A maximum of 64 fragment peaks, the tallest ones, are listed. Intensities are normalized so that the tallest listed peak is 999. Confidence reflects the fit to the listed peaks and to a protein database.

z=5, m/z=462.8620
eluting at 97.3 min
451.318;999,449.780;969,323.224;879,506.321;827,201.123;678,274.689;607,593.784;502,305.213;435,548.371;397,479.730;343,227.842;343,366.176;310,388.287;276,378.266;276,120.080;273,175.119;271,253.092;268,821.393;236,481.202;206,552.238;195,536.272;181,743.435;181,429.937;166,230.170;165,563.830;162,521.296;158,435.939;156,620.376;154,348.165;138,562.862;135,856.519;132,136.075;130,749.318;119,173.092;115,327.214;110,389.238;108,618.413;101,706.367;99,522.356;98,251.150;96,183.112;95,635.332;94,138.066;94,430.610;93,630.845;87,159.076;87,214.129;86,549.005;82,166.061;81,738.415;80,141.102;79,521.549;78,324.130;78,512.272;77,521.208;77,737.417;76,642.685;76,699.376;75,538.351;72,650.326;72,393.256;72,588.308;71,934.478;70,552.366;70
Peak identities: 451.318 = y(1) +K[TMTpro], 548.371 = y(2) +P, 274.689 = y(2)^2+, 449.780 = y(5)^2+ +GRH, 506.321 = y(6)^2+ +I, 562.862 = y(7)^2+ +L, 620.376 = y(8)^2+ +D, 536.272 = b(7)^2+, 593.784 = b(8)^2+ +D, 650.326 = b(9)^2+ +L, 588.308 = b(13)^3+, 324.130 = int HDA, 327.214 = int IGR, 366.176 = int LHD, 305.213 = intact tag
Candidate: [TMTpro]-DLHDANTDLIGRHPK[TMTpro]
Match confidence: very likely
Competing matches: nothing close
Modified residues: a TMTpro tag on the N-terminus and a TMTpro tag on K15
Formula: C88[13C]14H166N26[15N]4O30
Share of listed intensity explained: 42%
Bond coverage: 6 of 14
From protein: Monocarboxylate transporter 1 (SLC16A1, P53985)
Location: 225-239
Precursor neutral mass: 2309.274 Da
Order not shown by the fragments: D1-T7, G11-H13

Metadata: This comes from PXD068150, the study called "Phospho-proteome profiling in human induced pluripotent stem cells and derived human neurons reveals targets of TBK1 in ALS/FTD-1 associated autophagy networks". The sample under study is from Homo sapiens. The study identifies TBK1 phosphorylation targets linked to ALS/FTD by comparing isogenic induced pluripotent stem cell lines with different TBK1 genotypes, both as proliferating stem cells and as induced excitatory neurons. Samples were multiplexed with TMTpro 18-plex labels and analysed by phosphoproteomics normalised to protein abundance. The sample was digested using trypsin. The technique used to fragment the peptides was HCD.